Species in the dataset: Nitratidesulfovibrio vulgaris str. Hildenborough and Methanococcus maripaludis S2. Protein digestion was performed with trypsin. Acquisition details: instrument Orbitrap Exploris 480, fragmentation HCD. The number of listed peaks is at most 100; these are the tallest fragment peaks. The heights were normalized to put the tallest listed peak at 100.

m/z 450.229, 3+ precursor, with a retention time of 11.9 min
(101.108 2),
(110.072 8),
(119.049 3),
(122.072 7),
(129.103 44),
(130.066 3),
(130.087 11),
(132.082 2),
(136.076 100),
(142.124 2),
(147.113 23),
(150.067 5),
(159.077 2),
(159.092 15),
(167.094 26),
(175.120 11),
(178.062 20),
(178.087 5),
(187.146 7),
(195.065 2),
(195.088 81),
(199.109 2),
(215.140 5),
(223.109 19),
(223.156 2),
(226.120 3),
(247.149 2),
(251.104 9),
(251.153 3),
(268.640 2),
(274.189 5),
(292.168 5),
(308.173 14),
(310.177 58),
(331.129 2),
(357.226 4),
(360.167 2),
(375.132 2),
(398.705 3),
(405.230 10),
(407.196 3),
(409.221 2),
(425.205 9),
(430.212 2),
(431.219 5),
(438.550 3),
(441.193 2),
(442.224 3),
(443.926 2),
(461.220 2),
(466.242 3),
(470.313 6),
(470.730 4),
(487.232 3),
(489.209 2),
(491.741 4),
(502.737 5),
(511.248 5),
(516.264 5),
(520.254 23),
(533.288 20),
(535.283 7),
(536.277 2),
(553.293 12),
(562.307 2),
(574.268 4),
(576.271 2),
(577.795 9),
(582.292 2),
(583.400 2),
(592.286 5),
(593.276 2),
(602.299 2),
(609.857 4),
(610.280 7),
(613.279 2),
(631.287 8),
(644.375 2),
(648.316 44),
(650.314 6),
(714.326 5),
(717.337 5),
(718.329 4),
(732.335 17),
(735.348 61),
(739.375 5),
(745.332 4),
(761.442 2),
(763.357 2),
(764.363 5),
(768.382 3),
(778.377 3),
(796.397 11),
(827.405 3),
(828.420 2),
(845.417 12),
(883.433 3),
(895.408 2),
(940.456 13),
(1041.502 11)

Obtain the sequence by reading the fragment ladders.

The neutral mass is 1347.665 Da for the 3+ precursor at m/z 450.229.

With water plus a proton (19.018) as the starting point, the y ladder from the C-terminus reads:
y1 147.113: +128.095 = K
y2 310.177: +163.064 = Y
y3 425.205: +115.028 = D
y5 739.375: +314.170 = possibly K + W
y6 796.397: +57.022 = G
y7 883.433: +87.036 = S
y8 940.456: +57.023 = G
y9 1041.502: +101.046 = T
Gap from the last y ion to MH+: 307.17 = residues not identified by this step

b ions, from the N-terminus, starting at a proton (1.007):
b2 195.088: +194.081 = possibly G + H
b3 308.173: +113.085 = L/I
b4 409.221: +101.048 = T
b5 466.242: +57.021 = G

That gives <gap 194.081>LTGSG<gap 314.170>DYK; these steps do not settle the rest. Each L may be isoleucine.

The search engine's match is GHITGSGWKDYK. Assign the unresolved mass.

The gap of 194.081 is GH, calculated 194.080.
The gap of 314.170 is WK, calculated 314.174.
Total: 1347.657 Da calculated, 1347.665 Da from the precursor.

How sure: very high
Peak assignments:
imm K 101.108
imm H 110.072
y1-H2O 129.103
y1-NH3 130.087
imm Y 136.076
y1 147.113
int. TG 159.077
imm W 159.092
a2 167.094
int. IT-CO 187.146
b2 195.088
int. IT 215.140
int. HI-CO 223.156
int. HI 251.153
y4-NH3^2+ 268.640
y2-H2O 292.168
b3 308.173
y2 310.177
y6^2+ 398.705
y3-H2O 407.196
b4 409.221
y3 425.205
int. WKD 430.212
y11^3+ 431.219
y7^2+ 442.224
b5 466.242
y8^2+ 470.730
int. GWKD 487.232
b10-H2O^2+ 511.248
b10^2+ 520.254
y4-H2O 535.283
y4-NH3 536.277
y10^2+ 577.795
b7-H2O 592.286
b11-NH3^2+ 593.276
y5 739.375
y6 796.397
y7 883.433
y8 940.456
y9 1041.502
Further peaks fit a co-eluting peptide: YSDQMVR, charge 2, m/z 449.71; its peaks: y1 175.120, b2 251.104, y2 274.189, y3 405.230, y4 533.288, y5 648.316, y6 735.348